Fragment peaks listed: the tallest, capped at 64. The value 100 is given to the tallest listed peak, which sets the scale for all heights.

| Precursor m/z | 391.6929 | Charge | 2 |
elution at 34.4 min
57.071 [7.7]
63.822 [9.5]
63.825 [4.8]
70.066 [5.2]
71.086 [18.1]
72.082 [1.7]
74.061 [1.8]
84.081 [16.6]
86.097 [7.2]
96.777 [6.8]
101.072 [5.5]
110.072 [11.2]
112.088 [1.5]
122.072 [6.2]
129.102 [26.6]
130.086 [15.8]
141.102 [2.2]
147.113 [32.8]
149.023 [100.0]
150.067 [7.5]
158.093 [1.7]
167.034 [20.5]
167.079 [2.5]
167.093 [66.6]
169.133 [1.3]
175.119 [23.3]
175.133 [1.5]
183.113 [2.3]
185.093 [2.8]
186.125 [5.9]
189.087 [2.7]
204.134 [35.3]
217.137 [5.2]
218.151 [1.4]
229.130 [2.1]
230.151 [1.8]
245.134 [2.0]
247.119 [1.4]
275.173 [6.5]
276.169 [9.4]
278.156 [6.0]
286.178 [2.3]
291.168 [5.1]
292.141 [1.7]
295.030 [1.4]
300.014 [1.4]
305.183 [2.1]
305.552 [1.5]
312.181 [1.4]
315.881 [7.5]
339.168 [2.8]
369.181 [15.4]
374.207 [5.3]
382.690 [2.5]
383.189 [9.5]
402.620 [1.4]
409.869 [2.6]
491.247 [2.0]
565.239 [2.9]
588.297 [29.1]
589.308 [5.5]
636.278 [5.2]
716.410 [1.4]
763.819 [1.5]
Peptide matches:
  [+57.0215]-HPSEGAK - 55%
  H[+57.0215]PSEGAK - 35%
These differ only in where the modification sits.
Labelled peaks (first sequence):
a1	167.093
y1	147.113
y6	588.297
y1-H2O	129.102
imm K-NH3	84.081
y1-NH3	130.086
imm H	110.072
y3	275.173
b6	636.278
imm P	70.066
b5	565.239
precursor-H2O++	382.690
y5	491.247
b2	292.141
y2	218.151

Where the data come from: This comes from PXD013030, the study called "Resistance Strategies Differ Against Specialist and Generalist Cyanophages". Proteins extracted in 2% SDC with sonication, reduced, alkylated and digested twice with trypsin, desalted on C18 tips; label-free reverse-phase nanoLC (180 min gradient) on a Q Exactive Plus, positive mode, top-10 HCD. Cleaved with trypsin. Fragmentation: HCD.